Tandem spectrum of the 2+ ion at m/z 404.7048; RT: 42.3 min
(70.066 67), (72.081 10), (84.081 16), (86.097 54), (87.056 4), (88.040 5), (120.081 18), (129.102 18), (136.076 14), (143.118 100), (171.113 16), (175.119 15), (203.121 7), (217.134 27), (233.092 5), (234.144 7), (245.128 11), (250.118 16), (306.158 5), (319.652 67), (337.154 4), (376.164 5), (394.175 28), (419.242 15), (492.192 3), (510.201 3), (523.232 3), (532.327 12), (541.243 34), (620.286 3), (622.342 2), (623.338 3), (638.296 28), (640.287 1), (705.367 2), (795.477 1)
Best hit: GLPFGCSK
Probability correct: 99%
Could also be: none in contention
Modifications: none
Elemental formula: C36H57N9O10S
Precursor mass error: +0.2 ppm
Backbone bonds with an ion: 5 of 7
Fragment annotation: 70.066 is Imm-P, 84.081 is Imm-K-NH3, 86.097 is Imm-L/I, 120.081 is Imm-F, 129.102 is y1-H2O, 143.118 is a2, 171.113 is b2, 217.134 is internal PF-CO, 234.144 is y2, 245.128 is internal PF, 319.652 is y6^2+, 337.154 is y3, 376.164 is y4-H2O, 394.175 is y4, 492.192 is internal PFGCS, 523.232 is y5-H2O, 541.243 is y5, 620.286 is y6-H2O, 638.296 is y6

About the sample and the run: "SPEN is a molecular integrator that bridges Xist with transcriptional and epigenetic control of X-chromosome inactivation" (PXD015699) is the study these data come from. Organism(s): Mus musculus. Sample conditions: material: nuclear extract; extract: GFP-trap immunoprecipitate. Proteins were cut into peptides with trypsin. MS instrument: Q Exactive HF-X | fragmentation: HCD.